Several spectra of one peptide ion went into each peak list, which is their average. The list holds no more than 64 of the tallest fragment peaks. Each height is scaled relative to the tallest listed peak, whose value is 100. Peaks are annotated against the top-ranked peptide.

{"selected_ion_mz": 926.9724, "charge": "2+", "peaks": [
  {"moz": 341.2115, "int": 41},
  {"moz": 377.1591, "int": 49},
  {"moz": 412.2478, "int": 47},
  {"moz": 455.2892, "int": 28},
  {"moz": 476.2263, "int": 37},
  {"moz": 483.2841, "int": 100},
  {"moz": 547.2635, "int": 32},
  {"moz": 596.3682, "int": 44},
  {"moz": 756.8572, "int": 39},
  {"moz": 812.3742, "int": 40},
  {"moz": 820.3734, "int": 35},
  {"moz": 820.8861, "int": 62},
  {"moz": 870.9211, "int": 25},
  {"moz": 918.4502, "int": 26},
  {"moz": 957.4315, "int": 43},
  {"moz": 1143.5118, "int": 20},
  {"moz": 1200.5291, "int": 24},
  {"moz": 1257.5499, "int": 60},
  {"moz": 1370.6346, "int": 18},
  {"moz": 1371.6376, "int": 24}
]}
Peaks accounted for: 377.16 y3+, 476.23 y4+, 547.26 y5+, 820.37 y7+, 957.43 y8+, 1143.51 y9+, 1200.53 y10+, 1257.55 y11+, 1370.63 y12+, 756.86 y14++, 820.89 y15++, 341.21 b3+, 412.25 b4+, 483.28 b5+, 596.37 b6+, 812.37 y15-NH3++, 455.29 a5+, 918.45 precursor-NH3++, 1371.64 y12+ isotope
Hits: {"IVQAAIGGWHC(+57.02)LAVDDK": "99%"}
Modified residues: carbamidomethylation on C11
Molecular formula: C82H129N23O24S
Bond coverage: 12 of 16
Stretches of unproven order: I1-V2, C11-L12, D15-K17

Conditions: Sample: Zea mays. Tandem mass spectra were obtained by CID.